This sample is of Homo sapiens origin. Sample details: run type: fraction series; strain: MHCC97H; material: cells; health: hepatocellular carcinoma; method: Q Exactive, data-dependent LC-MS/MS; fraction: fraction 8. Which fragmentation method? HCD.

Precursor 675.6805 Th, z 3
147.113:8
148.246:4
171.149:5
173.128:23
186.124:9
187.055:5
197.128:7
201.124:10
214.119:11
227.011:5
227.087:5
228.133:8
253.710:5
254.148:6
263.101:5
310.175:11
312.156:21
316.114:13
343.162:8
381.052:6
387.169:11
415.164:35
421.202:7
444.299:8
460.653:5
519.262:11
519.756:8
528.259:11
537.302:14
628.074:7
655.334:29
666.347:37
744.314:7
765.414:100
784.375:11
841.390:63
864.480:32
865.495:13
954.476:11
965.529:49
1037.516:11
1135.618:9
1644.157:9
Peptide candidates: {"[+42.0106]-M[+15.9949]TDLLEEGITVVENIYK": 0.90}
Molecular formula: C89H145N19O32S
Matched intensity: 40%
Organism: Homo sapiens
Measured neutral mass: 2024.020 Da
Residues whose order the peaks leave open: M1-I9, N14-I15
Fragment matches:
m/z 147.113: y1
m/z 310.175: y2
m/z 316.114: internal EEG
m/z 343.162: internal VEN
m/z 537.302: y4
m/z 666.347: y5
m/z 765.414: y6
m/z 864.480: y7
m/z 965.529: y8